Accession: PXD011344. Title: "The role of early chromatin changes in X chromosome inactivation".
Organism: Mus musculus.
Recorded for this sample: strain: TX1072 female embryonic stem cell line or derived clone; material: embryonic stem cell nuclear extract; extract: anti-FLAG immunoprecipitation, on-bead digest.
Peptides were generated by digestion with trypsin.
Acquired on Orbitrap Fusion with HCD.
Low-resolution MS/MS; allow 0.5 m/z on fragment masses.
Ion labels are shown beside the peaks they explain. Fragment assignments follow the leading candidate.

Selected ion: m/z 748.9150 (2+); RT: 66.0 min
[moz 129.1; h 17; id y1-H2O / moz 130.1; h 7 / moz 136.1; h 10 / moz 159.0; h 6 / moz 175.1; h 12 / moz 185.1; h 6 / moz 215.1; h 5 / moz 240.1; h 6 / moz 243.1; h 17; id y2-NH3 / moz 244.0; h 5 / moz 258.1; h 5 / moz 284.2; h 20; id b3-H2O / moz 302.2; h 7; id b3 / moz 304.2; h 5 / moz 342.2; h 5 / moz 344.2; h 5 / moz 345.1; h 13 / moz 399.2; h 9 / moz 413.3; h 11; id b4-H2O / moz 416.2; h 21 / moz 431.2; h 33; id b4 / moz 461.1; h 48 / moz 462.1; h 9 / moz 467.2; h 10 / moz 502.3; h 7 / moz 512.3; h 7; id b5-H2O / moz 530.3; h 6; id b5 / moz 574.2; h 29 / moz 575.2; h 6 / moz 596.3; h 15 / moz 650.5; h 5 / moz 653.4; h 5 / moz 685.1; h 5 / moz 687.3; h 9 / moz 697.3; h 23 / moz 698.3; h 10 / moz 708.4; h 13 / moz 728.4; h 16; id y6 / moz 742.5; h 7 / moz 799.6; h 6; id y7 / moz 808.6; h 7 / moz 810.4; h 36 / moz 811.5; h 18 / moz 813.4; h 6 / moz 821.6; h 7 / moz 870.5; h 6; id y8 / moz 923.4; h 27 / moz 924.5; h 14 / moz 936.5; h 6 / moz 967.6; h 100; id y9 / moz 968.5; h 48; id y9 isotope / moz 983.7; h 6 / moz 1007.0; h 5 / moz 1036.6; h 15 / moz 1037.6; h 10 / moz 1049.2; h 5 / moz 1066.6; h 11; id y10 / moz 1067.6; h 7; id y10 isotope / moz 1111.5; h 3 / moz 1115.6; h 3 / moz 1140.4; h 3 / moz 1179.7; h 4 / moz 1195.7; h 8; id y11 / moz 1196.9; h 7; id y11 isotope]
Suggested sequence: STIEVPAAPEEILK
Confidence in the match: 99%
Mods: none
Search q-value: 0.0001
Protein's organism: Mus musculus
Precursor neutral mass: 1495.815 Da
Residues the ladder does not order: S1-I3, P9-K14